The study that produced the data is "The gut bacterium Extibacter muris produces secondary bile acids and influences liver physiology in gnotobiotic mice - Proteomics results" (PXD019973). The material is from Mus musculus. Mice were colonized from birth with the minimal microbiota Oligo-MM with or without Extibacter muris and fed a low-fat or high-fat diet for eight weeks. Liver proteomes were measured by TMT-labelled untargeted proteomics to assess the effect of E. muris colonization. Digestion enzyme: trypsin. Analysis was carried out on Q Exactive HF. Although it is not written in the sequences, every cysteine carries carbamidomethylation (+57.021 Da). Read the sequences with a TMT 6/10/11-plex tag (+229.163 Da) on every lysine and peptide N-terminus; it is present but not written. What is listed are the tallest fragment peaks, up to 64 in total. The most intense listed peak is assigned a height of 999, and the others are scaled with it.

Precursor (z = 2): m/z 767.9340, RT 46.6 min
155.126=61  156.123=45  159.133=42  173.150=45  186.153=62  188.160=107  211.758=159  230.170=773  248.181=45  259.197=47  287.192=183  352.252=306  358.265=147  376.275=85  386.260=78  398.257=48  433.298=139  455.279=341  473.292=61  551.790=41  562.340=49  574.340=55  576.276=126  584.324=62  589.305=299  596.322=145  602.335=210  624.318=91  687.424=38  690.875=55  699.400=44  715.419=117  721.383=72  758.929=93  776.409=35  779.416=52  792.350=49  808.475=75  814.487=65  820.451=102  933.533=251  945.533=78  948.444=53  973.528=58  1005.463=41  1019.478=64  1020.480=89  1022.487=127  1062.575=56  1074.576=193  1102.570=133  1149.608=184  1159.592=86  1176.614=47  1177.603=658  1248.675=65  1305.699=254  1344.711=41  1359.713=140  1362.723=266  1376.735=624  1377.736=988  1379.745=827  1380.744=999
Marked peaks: none made
Assignment: none found
Observed mass: 1533.853 Da